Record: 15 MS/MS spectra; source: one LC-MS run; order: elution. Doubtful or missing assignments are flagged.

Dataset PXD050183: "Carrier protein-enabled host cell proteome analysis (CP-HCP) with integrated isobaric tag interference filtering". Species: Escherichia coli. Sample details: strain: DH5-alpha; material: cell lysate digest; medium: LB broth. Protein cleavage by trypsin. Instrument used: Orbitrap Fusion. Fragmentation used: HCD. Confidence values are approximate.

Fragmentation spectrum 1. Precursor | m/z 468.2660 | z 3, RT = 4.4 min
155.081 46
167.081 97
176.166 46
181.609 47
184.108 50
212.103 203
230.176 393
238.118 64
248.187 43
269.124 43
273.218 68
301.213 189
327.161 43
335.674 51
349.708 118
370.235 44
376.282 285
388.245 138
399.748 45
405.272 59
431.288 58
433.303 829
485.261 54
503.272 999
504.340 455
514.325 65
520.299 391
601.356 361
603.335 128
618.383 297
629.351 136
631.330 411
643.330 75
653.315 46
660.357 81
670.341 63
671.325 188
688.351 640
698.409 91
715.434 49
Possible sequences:
- (tmt)-ASDQGPNAGK(tmt) (almost certain, 99%)
Protein's organism: Escherichia coli
Assignments:
155.081 46 <?>
167.081 97 <?>
176.166 46 <?>
181.609 47 <?>
184.108 50 <?>
212.103 203 <?>
230.176 393 <?>
238.118 64 <?>
248.187 43 <?>
269.124 43 <?>
273.218 68 <a1>
301.213 189 <b1>
327.161 43 <?>
335.674 51 <?>
349.708 118 <y5-NH3++>
370.235 44 <b2-H2O>
376.282 285 <y1>
388.245 138 <b2>
399.748 45 <?>
405.272 59 <?>
431.288 58 <?>
433.303 829 <y2>
485.261 54 <b3-H2O>
503.272 999 <b3>
504.340 455 <y3>
514.325 65 <?>
520.299 391 <?>
601.356 361 <y4-NH3>
603.335 128 <a4>
618.383 297 <y4>
629.351 136 <?>
631.330 411 <b4>
643.330 75 <?>
653.315 46 <?>
660.357 81 <a5>
670.341 63 <b5-H2O>
671.325 188 <b5-NH3>
688.351 640 <b5>
698.409 91 <y5-NH3>
715.434 49 <y5>

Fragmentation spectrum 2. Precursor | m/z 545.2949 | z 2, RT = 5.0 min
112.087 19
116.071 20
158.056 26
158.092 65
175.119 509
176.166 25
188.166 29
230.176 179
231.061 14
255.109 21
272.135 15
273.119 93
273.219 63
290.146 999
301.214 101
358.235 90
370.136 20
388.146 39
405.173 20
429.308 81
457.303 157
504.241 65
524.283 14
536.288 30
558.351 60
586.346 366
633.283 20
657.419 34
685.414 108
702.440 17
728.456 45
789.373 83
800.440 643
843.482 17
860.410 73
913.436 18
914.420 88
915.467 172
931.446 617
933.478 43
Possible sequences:
- (tmt)-AGVEVDDR (almost certain, 99%)
Protein's organism: Escherichia coli
Assignments:
112.087 19 <imm. R-NH3>
116.071 20 <?>
158.056 26 <?>
158.092 65 <y1-NH3>
175.119 509 <y1>
176.166 25 <?>
188.166 29 <?>
230.176 179 <?>
231.061 14 <int DD>
255.109 21 <?>
272.135 15 <y2-H2O>
273.119 93 <y2-NH3>
273.219 63 <?>
290.146 999 <y2>
301.214 101 <?>
358.235 90 <b2>
370.136 20 <?>
388.146 39 <y3-NH3>
405.173 20 <y3>
429.308 81 <a3>
457.303 157 <b3>
504.241 65 <y4>
524.283 14 <?>
536.288 30 <prec-H2O++>
558.351 60 <?>
586.346 366 <b4>
633.283 20 <y5>
657.419 34 <a5>
685.414 108 <b5>
702.440 17 <?>
728.456 45 <?>
789.373 83 <y7>
800.440 643 <b6>
843.482 17 <?>
860.410 73 <?>
913.436 18 <?>
914.420 88 <?>
915.467 172 <b7>
931.446 617 <?>
933.478 43 <?>

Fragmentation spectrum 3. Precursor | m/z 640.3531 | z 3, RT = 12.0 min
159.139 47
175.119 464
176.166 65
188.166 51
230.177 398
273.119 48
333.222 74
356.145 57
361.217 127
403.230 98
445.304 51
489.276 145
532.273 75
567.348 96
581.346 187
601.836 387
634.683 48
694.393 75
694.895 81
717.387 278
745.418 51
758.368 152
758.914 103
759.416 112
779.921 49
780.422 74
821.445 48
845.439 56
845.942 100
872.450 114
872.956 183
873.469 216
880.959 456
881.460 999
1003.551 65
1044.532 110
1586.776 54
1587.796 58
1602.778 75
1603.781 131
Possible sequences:
- (tmt)-MQIDSK(tmt)PEELDR (almost certain, 99%)
Protein's organism: Escherichia coli
Assignments:
159.139 47 <?>
175.119 464 <y1>
176.166 65 <?>
188.166 51 <?>
230.177 398 <?>
273.119 48 <y2-NH3>
333.222 74 <a1>
356.145 57 <int PEE>
361.217 127 <b1>
403.230 98 <y3>
445.304 51 <?>
489.276 145 <b2>
532.273 75 <y4>
567.348 96 <?>
581.346 187 <b6++>
601.836 387 <y8++>
634.683 48 <prec-NH3+++>
694.393 75 <b8++>
694.895 81 <b8++ isotope>
717.387 278 <b4>
745.418 51 <?>
758.368 152 <y6>
758.914 103 <b9++>
759.416 112 <b9++ isotope>
779.921 49 <y11++>
780.422 74 <y11++ isotope>
821.445 48 <?>
845.439 56 <?>
845.942 100 <?>
872.450 114 <?>
872.956 183 <b11++>
873.469 216 <?>
880.959 456 <?>
881.460 999 <?>
1003.551 65 <?>
1044.532 110 <?>
1586.776 54 <?>
1587.796 58 <?>
1602.778 75 <?>
1603.781 131 <?>

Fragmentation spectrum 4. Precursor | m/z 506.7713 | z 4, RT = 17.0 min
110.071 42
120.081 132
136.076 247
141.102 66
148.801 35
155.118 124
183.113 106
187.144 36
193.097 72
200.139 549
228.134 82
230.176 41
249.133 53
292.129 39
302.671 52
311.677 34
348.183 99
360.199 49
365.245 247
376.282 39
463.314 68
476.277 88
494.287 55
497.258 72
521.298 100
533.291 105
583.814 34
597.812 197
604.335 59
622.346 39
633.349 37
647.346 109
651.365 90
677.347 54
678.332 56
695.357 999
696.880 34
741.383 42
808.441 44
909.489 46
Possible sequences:
- (tmt)-NIFGYQYTIPTHQGR (highly likely, 90%)
Protein's organism: Escherichia coli
Assignments:
110.071 42 <imm. H>
120.081 132 <imm. F>
136.076 247 <imm. Y>
141.102 66 <?>
148.801 35 <?>
155.118 124 <?>
183.113 106 <?>
187.144 36 <?>
193.097 72 <?>
200.139 549 <?>
228.134 82 <?>
230.176 41 <?>
249.133 53 <y4++>
292.129 39 <int YQ>
302.671 52 <?>
311.677 34 <?>
348.183 99 <y6++>
360.199 49 <y3>
365.245 247 <?>
376.282 39 <?>
463.314 68 <?>
476.277 88 <?>
494.287 55 <?>
497.258 72 <y4>
521.298 100 <?>
533.291 105 <?>
583.814 34 <?>
597.812 197 <?>
604.335 59 <?>
622.346 39 <?>
633.349 37 <?>
647.346 109 <?>
651.365 90 <?>
677.347 54 <y6-H2O>
678.332 56 <y6-NH3>
695.357 999 <y6>
696.880 34 <?>
741.383 42 <?>
808.441 44 <y7>
909.489 46 <y8>

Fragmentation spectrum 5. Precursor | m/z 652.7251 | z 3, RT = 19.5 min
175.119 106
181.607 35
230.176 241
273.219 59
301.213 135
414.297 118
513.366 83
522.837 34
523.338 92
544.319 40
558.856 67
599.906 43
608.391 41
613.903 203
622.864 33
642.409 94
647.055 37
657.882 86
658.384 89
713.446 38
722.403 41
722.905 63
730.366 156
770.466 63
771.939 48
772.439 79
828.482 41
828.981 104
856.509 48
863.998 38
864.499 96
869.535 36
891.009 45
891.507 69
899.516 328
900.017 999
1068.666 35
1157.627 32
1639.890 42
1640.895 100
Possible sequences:
- (tmt)-ALVEAGVK(tmt)PC(cam)GLGAR (almost certain, 99%)
Protein's organism: Escherichia coli
Assignments:
175.119 106 <y1>
181.607 35 <?>
230.176 241 <?>
273.219 59 <a1>
301.213 135 <b1>
414.297 118 <b2>
513.366 83 <b3>
522.837 34 <?>
523.338 92 <?>
544.319 40 <y8++>
558.856 67 <?>
599.906 43 <?>
608.391 41 <?>
613.903 203 <b8++>
622.864 33 <?>
642.409 94 <b4>
647.055 37 <prec-NH3+++>
657.882 86 <y11++>
658.384 89 <y11++ isotope>
713.446 38 <b5>
722.403 41 <y12++>
722.905 63 <y12++ isotope>
730.366 156 <y7>
770.466 63 <b6>
771.939 48 <y13++>
772.439 79 <y13++ isotope>
828.482 41 <y14++>
828.981 104 <?>
856.509 48 <?>
863.998 38 <?>
864.499 96 <?>
869.535 36 <b7>
891.009 45 <?>
891.507 69 <?>
899.516 328 <?>
900.017 999 <?>
1068.666 35 <?>
1157.627 32 <?>
1639.890 42 <?>
1640.895 100 <?>

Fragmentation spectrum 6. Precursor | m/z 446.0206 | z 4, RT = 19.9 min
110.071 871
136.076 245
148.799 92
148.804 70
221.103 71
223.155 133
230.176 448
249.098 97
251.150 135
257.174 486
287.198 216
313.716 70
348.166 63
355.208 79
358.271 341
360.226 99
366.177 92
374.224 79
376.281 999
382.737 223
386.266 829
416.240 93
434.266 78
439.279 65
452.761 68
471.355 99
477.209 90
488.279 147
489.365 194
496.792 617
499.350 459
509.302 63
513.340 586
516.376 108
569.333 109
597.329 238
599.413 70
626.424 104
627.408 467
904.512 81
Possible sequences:
- (tmt)-GVIQHLDYLHK(tmt) (almost certain, 99%)
Protein's organism: Escherichia coli
Assignments:
110.071 871 <imm. H>
136.076 245 <imm. Y>
148.799 92 <?>
148.804 70 <?>
221.103 71 <?>
223.155 133 <int HL-CO>
230.176 448 <?>
249.098 97 <?>
251.150 135 <int HL>
257.174 486 <y2++>
287.198 216 <b1>
313.716 70 <y3++>
348.166 63 <?>
355.208 79 <?>
358.271 341 <a2>
360.226 99 <?>
366.177 92 <?>
374.224 79 <b5-NH3++>
376.281 999 <y1>
382.737 223 <b5++>
386.266 829 <b2>
416.240 93 <?>
434.266 78 <?>
439.279 65 <b6++>
452.761 68 <y5++>
471.355 99 <a3>
477.209 90 <?>
488.279 147 <b7-NH3++>
489.365 194 <?>
496.792 617 <b7++>
499.350 459 <b3>
509.302 63 <y6++>
513.340 586 <y2>
516.376 108 <?>
569.333 109 <?>
597.329 238 <?>
599.413 70 <a4>
626.424 104 <y3>
627.408 467 <b4>
904.512 81 <y5>

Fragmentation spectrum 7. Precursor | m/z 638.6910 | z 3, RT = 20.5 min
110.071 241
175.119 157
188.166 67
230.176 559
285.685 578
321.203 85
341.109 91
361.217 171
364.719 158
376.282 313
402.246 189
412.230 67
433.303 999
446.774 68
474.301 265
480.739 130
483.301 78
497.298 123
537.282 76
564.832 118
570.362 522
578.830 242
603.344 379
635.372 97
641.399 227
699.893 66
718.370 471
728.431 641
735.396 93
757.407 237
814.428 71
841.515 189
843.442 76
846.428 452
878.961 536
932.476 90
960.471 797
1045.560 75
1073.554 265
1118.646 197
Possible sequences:
- (tmt)-MLEDQNLISAHGK(tmt) (almost certain, 99%)
Protein's organism: Escherichia coli
Assignments:
110.071 241 <imm. H>
175.119 157 <?>
188.166 67 <?>
230.176 559 <?>
285.685 578 <y3++>
321.203 85 <y4++>
341.109 91 <?>
361.217 171 <b1>
364.719 158 <y5++>
376.282 313 <y1>
402.246 189 <?>
412.230 67 <?>
433.303 999 <y2>
446.774 68 <?>
474.301 265 <b2>
480.739 130 <?>
483.301 78 <?>
497.298 123 <?>
537.282 76 <?>
564.832 118 <?>
570.362 522 <y3>
578.830 242 <?>
603.344 379 <b3>
635.372 97 <?>
641.399 227 <y4>
699.893 66 <?>
718.370 471 <b4>
728.431 641 <y5>
735.396 93 <?>
757.407 237 <?>
814.428 71 <?>
841.515 189 <y6>
843.442 76 <?>
846.428 452 <b5>
878.961 536 <?>
932.476 90 <a6>
960.471 797 <b6>
1045.560 75 <a7>
1073.554 265 <b7>
1118.646 197 <?>

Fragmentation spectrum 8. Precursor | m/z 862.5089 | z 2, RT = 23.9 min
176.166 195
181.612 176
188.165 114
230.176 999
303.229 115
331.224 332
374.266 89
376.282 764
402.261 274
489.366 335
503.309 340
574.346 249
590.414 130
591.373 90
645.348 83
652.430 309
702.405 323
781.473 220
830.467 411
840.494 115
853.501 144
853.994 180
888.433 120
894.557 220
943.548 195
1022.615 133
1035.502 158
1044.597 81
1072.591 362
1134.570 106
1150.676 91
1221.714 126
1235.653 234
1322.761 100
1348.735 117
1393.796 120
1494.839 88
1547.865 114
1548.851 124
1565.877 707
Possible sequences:
- (tmt)-TATAQQLEYLK(tmt) (almost certain, 99%)
Protein's organism: Escherichia coli
Assignments:
176.166 195 <?>
181.612 176 <?>
188.165 114 <?>
230.176 999 <?>
303.229 115 <a1>
331.224 332 <b1>
374.266 89 <a2>
376.282 764 <y1>
402.261 274 <b2>
489.366 335 <y2>
503.309 340 <b3>
574.346 249 <b4>
590.414 130 <?>
591.373 90 <?>
645.348 83 <?>
652.430 309 <y3>
702.405 323 <b5>
781.473 220 <y4>
830.467 411 <b6>
840.494 115 <?>
853.501 144 <prec-H2O++>
853.994 180 <prec-NH3++>
888.433 120 <?>
894.557 220 <y5>
943.548 195 <b7>
1022.615 133 <y6>
1035.502 158 <?>
1044.597 81 <a8>
1072.591 362 <b8>
1134.570 106 <?>
1150.676 91 <y7>
1221.714 126 <y8>
1235.653 234 <b9>
1322.761 100 <y9>
1348.735 117 <b10>
1393.796 120 <y10>
1494.839 88 <?>
1547.865 114 <?>
1548.851 124 <?>
1565.877 707 <?>

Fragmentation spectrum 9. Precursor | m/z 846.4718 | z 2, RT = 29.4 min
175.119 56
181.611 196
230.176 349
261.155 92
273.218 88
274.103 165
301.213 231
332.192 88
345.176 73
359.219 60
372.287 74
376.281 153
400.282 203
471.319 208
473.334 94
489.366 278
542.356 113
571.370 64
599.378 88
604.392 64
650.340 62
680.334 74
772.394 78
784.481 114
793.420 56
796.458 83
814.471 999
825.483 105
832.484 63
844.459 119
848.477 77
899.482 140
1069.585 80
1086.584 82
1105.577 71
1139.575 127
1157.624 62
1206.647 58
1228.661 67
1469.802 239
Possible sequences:
- (tmt)-AVAAGMNPM(ox)DLK(tmt) (highly likely, 85%)
- (tmt)-AVAAGM(ox)NPMDLK(tmt) (less likely, 10%)
The site of the modification is ambiguous.
Protein's organism: Escherichia coli
Assignments (first sequence):
175.119 56 <?>
181.611 196 <?>
230.176 349 <?>
261.155 92 <?>
273.218 88 <a1>
274.103 165 <?>
301.213 231 <b1>
332.192 88 <?>
345.176 73 <?>
359.219 60 <?>
372.287 74 <a2>
376.281 153 <y1>
400.282 203 <b2>
471.319 208 <b3>
473.334 94 <?>
489.366 278 <y2>
542.356 113 <b4>
571.370 64 <?>
599.378 88 <b5>
604.392 64 <y3>
650.340 62 <?>
680.334 74 <?>
772.394 78 <?>
784.481 114 <y5-CH4SO>
793.420 56 <?>
796.458 83 <?>
814.471 999 <prec-CH4SO++>
825.483 105 <?>
832.484 63 <?>
844.459 119 <b7>
848.477 77 <y5>
899.482 140 <?>
1069.585 80 <?>
1086.584 82 <?>
1105.577 71 <?>
1139.575 127 <?>
1157.624 62 <y9-CH4SO>
1206.647 58 <?>
1228.661 67 <?>
1469.802 239 <?>

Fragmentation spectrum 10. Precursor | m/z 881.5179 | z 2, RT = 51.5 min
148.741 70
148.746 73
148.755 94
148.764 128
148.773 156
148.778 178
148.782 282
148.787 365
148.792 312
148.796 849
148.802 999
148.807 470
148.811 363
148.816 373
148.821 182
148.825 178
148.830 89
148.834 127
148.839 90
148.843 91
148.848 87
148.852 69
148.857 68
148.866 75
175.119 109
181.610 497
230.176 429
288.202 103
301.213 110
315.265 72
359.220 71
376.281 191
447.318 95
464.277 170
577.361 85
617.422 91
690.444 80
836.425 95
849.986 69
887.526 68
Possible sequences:
- (tmt)-AYILGEGPDGIAK(tmt) (highly likely, 90%)
Protein's organism: Escherichia coli
Assignments:
148.741 70 <?>
148.746 73 <?>
148.755 94 <?>
148.764 128 <?>
148.773 156 <?>
148.778 178 <?>
148.782 282 <?>
148.787 365 <?>
148.792 312 <?>
148.796 849 <?>
148.802 999 <?>
148.807 470 <?>
148.811 363 <?>
148.816 373 <?>
148.821 182 <?>
148.825 178 <?>
148.830 89 <?>
148.834 127 <?>
148.839 90 <?>
148.843 91 <?>
148.848 87 <?>
148.852 69 <?>
148.857 68 <?>
148.866 75 <?>
175.119 109 <?>
181.610 497 <?>
230.176 429 <?>
288.202 103 <?>
301.213 110 <b1>
315.265 72 <?>
359.220 71 <?>
376.281 191 <y1>
447.318 95 <y2>
464.277 170 <b2>
577.361 85 <b3>
617.422 91 <y4>
690.444 80 <b4>
836.425 95 <?>
849.986 69 <?>
887.526 68 <?>

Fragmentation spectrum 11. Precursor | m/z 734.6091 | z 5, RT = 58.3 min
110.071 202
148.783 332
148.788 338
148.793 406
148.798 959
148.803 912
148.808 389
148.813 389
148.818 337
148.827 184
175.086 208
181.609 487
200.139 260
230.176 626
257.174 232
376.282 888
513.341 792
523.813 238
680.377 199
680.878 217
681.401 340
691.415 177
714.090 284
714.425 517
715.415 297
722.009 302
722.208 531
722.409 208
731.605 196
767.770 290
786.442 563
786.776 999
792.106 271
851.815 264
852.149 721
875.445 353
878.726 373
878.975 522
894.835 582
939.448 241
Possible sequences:
- (tmt)-MEAAGK(tmt)PTDK(tmt)PNLVC(cam)GPVQIC(cam)W(ox)HK(tmt) (more likely than not, 80%)
- (tmt)-M(ox)EAAGK(tmt)PTDK(tmt)PNLVC(cam)GPVQIC(cam)WHK(tmt) (less likely, 5%)
The site of the modification is ambiguous.
Assignments (first sequence):
110.071 202 <imm. H>
148.783 332 <?>
148.788 338 <?>
148.793 406 <?>
148.798 959 <?>
148.803 912 <?>
148.808 389 <?>
148.813 389 <?>
148.818 337 <?>
148.827 184 <?>
175.086 208 <?>
181.609 487 <?>
200.139 260 <?>
230.176 626 <?>
257.174 232 <y2++>
376.282 888 <y1>
513.341 792 <y2>
523.813 238 <b6++>
680.377 199 <b9++>
680.878 217 <b9++ isotope>
681.401 340 <?>
691.415 177 <?>
714.090 284 <b14+++>
714.425 517 <b14+++ isotope>
715.415 297 <y3>
722.009 302 <?>
722.208 531 <?>
722.409 208 <?>
731.605 196 <?>
767.770 290 <?>
786.442 563 <b16+++>
786.776 999 <b16+++ isotope>
792.106 271 <?>
851.815 264 <b18+++>
852.149 721 <b18+++ isotope>
875.445 353 <y4>
878.726 373 <?>
878.975 522 <?>
894.835 582 <?>
939.448 241 <?>

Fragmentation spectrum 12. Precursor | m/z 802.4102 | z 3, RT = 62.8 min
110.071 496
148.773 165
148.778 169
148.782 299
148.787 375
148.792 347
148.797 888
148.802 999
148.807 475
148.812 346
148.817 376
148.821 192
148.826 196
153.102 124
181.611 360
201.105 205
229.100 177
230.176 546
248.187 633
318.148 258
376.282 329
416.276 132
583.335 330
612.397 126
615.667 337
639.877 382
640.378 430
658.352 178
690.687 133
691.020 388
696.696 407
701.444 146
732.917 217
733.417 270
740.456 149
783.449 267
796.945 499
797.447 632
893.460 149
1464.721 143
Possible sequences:
- (tmt)-SVPVQHPM(ox)YIDGQFVTWR (about even, 60%)
Assignments:
110.071 496 <imm. H>
148.773 165 <?>
148.778 169 <?>
148.782 299 <?>
148.787 375 <?>
148.792 347 <?>
148.797 888 <?>
148.802 999 <?>
148.807 475 <?>
148.812 346 <?>
148.817 376 <?>
148.821 192 <?>
148.826 196 <?>
153.102 124 <?>
181.611 360 <?>
201.105 205 <?>
229.100 177 <?>
230.176 546 <?>
248.187 633 <?>
318.148 258 <?>
376.282 329 <?>
416.276 132 <b2>
583.335 330 <?>
612.397 126 <b4>
615.667 337 <?>
639.877 382 <?>
640.378 430 <?>
658.352 178 <?>
690.687 133 <?>
691.020 388 <?>
696.696 407 <?>
701.444 146 <?>
732.917 217 <?>
733.417 270 <?>
740.456 149 <b5>
783.449 267 <?>
796.945 499 <?>
797.447 632 <?>
893.460 149 <y7>
1464.721 143 <y12-CH4SO>

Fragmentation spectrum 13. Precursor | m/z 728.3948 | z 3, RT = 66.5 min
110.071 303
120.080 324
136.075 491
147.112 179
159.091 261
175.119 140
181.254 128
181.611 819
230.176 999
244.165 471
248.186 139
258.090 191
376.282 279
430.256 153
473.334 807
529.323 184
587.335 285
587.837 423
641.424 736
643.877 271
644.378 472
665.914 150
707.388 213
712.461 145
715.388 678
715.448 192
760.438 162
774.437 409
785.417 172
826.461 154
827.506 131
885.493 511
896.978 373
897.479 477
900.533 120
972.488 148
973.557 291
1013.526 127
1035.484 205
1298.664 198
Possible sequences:
- (tmt)-C(cam)VNM(ox)VADLWHAPAPK(tmt) (highly likely, 90%)
Assignments:
110.071 303 <imm. H>
120.080 324 <?>
136.075 491 <?>
147.112 179 <?>
159.091 261 <imm. W>
175.119 140 <?>
181.254 128 <?>
181.611 819 <?>
230.176 999 <?>
244.165 471 <?>
248.186 139 <?>
258.090 191 <?>
376.282 279 <y1>
430.256 153 <?>
473.334 807 <y2>
529.323 184 <?>
587.335 285 <?>
587.837 423 <?>
641.424 736 <y4>
643.877 271 <?>
644.378 472 <?>
665.914 150 <?>
707.388 213 <?>
712.461 145 <y5>
715.388 678 <?>
715.448 192 <?>
760.438 162 <?>
774.437 409 <?>
785.417 172 <?>
826.461 154 <?>
827.506 131 <?>
885.493 511 <?>
896.978 373 <?>
897.479 477 <y14++>
900.533 120 <?>
972.488 148 <?>
973.557 291 <?>
1013.526 127 <?>
1035.484 205 <b7>
1298.664 198 <?>

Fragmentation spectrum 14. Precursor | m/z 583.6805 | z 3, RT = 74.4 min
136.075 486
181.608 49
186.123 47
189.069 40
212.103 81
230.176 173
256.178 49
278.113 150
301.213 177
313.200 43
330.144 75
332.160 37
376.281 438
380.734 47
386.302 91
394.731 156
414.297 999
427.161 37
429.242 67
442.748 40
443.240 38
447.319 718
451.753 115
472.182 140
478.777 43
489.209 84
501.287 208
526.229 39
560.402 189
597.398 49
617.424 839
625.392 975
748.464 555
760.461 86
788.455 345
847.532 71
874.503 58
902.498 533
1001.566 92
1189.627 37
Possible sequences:
- (tmt)-AIPNYNVMGLAK(tmt) (almost certain, 99%)
Protein's organism: Escherichia coli
Assignments:
136.075 486 <imm. Y>
181.608 49 <?>
186.123 47 <?>
189.069 40 <int MG>
212.103 81 <int PN>
230.176 173 <?>
256.178 49 <?>
278.113 150 <?>
301.213 177 <b1>
313.200 43 <?>
330.144 75 <?>
332.160 37 <?>
376.281 438 <y1>
380.734 47 <?>
386.302 91 <a2>
394.731 156 <?>
414.297 999 <b2>
427.161 37 <?>
429.242 67 <?>
442.748 40 <?>
443.240 38 <?>
447.319 718 <y2>
451.753 115 <?>
472.182 140 <?>
478.777 43 <?>
489.209 84 <?>
501.287 208 <?>
526.229 39 <?>
560.402 189 <y3>
597.398 49 <a4>
617.424 839 <y4>
625.392 975 <b4>
748.464 555 <y5>
760.461 86 <a5>
788.455 345 <b5>
847.532 71 <y6>
874.503 58 <a6>
902.498 533 <b6>
1001.566 92 <b7>
1189.627 37 <b9>

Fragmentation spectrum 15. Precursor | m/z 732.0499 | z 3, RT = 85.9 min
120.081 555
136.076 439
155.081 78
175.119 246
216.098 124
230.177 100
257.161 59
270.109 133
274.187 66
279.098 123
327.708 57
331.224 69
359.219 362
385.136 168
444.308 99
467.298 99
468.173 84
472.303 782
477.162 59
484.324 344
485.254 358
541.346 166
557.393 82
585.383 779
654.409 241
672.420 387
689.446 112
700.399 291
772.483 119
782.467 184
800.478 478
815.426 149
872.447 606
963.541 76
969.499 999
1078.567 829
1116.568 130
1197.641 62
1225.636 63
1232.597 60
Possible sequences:
- (tmt)-ELLSQYDFPGDDTPIVR (almost certain, 99%)
Protein's organism: Escherichia coli
Assignments:
120.081 555 <imm. F>
136.076 439 <imm. Y>
155.081 78 <int PG>
175.119 246 <y1>
216.098 124 <int SQ>
230.177 100 <?>
257.161 59 <y2-NH3>
270.109 133 <int PGD>
274.187 66 <y2>
279.098 123 <int YD>
327.708 57 <?>
331.224 69 <?>
359.219 362 <?>
385.136 168 <int PGDD>
444.308 99 <?>
467.298 99 <y4-NH3>
468.173 84 <?>
472.303 782 <?>
477.162 59 <?>
484.324 344 <y4>
485.254 358 <y9++>
541.346 166 <?>
557.393 82 <?>
585.383 779 <b3>
654.409 241 <b4-H2O>
672.420 387 <b4>
689.446 112 <?>
700.399 291 <y6>
772.483 119 <?>
782.467 184 <b5-H2O>
800.478 478 <b5>
815.426 149 <y7>
872.447 606 <y8>
963.541 76 <b6>
969.499 999 <y9>
1078.567 829 <b7>
1116.568 130 <y10>
1197.641 62 <a8>
1225.636 63 <b8>
1232.597 60 <?>